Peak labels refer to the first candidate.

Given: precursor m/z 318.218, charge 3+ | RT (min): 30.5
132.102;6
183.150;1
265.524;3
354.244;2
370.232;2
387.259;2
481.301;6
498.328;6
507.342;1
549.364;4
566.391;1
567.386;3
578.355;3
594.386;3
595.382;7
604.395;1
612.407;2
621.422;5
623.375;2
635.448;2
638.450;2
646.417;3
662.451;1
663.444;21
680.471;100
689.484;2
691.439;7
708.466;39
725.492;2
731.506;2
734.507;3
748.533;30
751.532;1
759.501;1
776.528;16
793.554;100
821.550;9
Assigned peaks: 132.102: y1 | 370.232: b3 | 481.301: b4-17 | 498.328: b4 | 566.391: y5-17 | 567.386: a5 | 578.355: b5-17 | 595.382: b5 | 680.471: a6 | 691.439: b6-17 | 708.466: b6 | 793.554: a7 | 821.550: b7
Best candidate: RRGKPLIL
Assignment confidence: 99%
Other contenders: none in contention
Modifications: none; Calculated monoisotopic mass: 951.6342 Da; Matched intensity: 72%; Cleavages seen: 5 of 7; From protein: MAX gene-associated protein (MGA, Q8IWI9); Stretches of unproven order: R1-G3

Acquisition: Sample origin: Homo sapiens. These peptides were analyzed without prior protease digestion. Spectra were acquired on Q Exactive HF.